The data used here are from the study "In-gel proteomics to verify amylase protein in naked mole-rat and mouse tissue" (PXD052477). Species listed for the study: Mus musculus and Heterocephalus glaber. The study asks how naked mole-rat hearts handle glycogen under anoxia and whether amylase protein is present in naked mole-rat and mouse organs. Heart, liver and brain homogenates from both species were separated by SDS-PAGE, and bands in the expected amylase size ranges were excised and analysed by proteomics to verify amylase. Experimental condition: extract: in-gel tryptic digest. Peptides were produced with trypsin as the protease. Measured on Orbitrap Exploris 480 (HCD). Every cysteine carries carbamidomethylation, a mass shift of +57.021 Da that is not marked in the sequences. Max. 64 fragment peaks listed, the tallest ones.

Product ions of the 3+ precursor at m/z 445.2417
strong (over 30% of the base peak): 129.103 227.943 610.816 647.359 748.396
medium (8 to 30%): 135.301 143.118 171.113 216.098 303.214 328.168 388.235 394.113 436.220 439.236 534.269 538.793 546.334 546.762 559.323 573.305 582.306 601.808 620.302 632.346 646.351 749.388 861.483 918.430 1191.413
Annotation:
mz,ion
303.214,y2 +RK
546.334,y4 +KD
748.396,y6 +SD
861.483,y7 +L
538.793,y9 2+ +SQ
582.306,y10 2+ +S
610.816,y11 2+ +G
171.113,b2 +LG
129.103,y1-H2O
573.305,y10-H2O 2+
601.808,y11-H2O 2+
143.118,a2
439.236,precursor-H2O 3+
216.098,int SQ
First choice: LGSSQLSDKDRK
Assignment confidence: very strong
Modified residues: none
Theoretical neutral mass: 1332.6997 Da
Intensity explained: 56%
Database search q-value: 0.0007
Organism: Heterocephalus glaber